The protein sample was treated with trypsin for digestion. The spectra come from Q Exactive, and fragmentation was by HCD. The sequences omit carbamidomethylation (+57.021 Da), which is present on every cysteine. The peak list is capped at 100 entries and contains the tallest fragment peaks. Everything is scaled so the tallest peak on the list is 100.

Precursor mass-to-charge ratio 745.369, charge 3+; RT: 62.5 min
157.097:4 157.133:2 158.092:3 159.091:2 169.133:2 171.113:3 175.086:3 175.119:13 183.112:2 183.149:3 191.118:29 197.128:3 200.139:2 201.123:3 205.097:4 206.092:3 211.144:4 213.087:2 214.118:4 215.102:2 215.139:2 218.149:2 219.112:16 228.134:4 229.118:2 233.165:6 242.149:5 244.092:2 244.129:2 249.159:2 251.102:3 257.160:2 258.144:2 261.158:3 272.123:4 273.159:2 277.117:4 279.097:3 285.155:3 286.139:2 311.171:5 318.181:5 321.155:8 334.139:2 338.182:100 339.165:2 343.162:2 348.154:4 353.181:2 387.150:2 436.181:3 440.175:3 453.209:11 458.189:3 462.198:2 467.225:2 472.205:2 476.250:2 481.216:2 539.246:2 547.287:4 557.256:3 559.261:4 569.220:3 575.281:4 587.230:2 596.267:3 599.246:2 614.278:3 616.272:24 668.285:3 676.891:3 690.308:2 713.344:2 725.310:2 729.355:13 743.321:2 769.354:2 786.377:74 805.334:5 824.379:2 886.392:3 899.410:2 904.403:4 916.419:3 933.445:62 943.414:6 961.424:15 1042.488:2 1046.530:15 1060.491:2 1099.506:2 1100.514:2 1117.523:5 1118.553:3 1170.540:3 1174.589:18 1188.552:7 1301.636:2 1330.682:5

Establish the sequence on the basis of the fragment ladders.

The precursor has m/z 745.369 and charge 3+, which gives a neutral mass of 2233.085 Da.

Series: y; read from: C-terminus; start: water plus a proton (19.018):
y1 175.119: +156.101 = R
y2 338.182: +163.063 = Y
y3 453.209: +115.027 = D
y4 616.272: +163.063 = Y
y5 729.355: +113.083 = L/I
y6 786.377: +57.022 = G
y7 933.445: +147.068 = F
y8 1046.530: +113.085 = L/I
y ion 1174.589: +128.059 = a gap that could be Q, or A + G
y ion 1330.682: +156.093 = a gap that could be R, or G + V
Subtract the last y ion from the whole peptide (MH+): 903.41 = residues not identified by this step

b ladder (N-terminus first), start = proton (1.007):
b2 219.112: +218.105 = a gap that could be A + F
b3 348.154: +129.042 = E
b ion 462.198: +114.044 = a mass that would fit N, or G + G
b ion 575.281: +113.083 = L/I
b ion 690.308: +115.027 = D
b ion 805.334: +115.026 = D
b ion 904.403: +99.069 = V
b ion 961.424: +57.021 = G
b ion 1060.491: +99.067 = V
b ion 1117.523: +57.032 = G
b ion 1188.552: +71.029 = A
b ion 1301.636: +113.084 = L/I

Putting the steps together: [218.105]E[114.044]LDDVGVGALFGLYDYR. This is not a full sequence. L stands for leucine or isoleucine, which have the same mass.

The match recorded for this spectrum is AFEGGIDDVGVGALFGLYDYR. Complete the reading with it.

AF accounts for the 218.105 gap (calc. 218.106).
GG accounts for the 114.044 gap (calc. 114.043).
Peptide mass: 2233.069 Da (calculated).

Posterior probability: 0.90
Marked peaks: 157.097 [internal-VG] | 158.092 [y1-NH3] | 171.113 [internal-GI] | 175.119 [y1] | 191.118 [a2] | 201.123 [internal-ID-CO] | 205.097 [internal-FG] | 214.118 [internal-GVG] | 215.102 [internal-DV] | 219.112 [b2] | 228.134 [internal-GGI] | 229.118 [internal-ID] | 233.165 [internal-LF-CO] | 242.149 [internal-GAL] | 244.092 [internal-EGG] | 251.102 [internal-YD-CO] | 261.158 [internal-LF] | 272.123 [internal-DVG] | 277.117 [internal-FE] | 279.097 [internal-YD] | 285.155 [internal-GVGA] | 286.139 [internal-GID] | 318.181 [internal-LFG] | 321.155 [y2-NH3] | 334.139 [internal-FEG] | 338.182 [y2] | 343.162 [internal-GGID] | 348.154 [b3] | 387.150 [internal-DDVG] | 436.181 [y3-NH3] | 453.209 [y3] | 462.198 [b5] | 467.225 [y7++] | 547.287 [a6] | 575.281 [b6] | 599.246 [y4-NH3] | 616.272 [y4] | 690.308 [b7] | 729.355 [y5] | 769.354 [y6-NH3] | 786.377 [y6] | 805.334 [b8] | 886.392 [b9-H2O] | 904.403 [b9] | 916.419 [y7-NH3] | 933.445 [y7] | 943.414 [b10-H2O] | 961.424 [b10] | 1042.488 [b11-H2O] | 1046.530 [y8] | 1060.491 [b11] | 1099.506 [b12-H2O] | 1100.514 [b12-H2O isotope] | 1117.523 [b12] | 1170.540 [b13-H2O] | 1174.589 [y10] | 1188.552 [b13] | 1301.636 [b14] | 1330.682 [y12]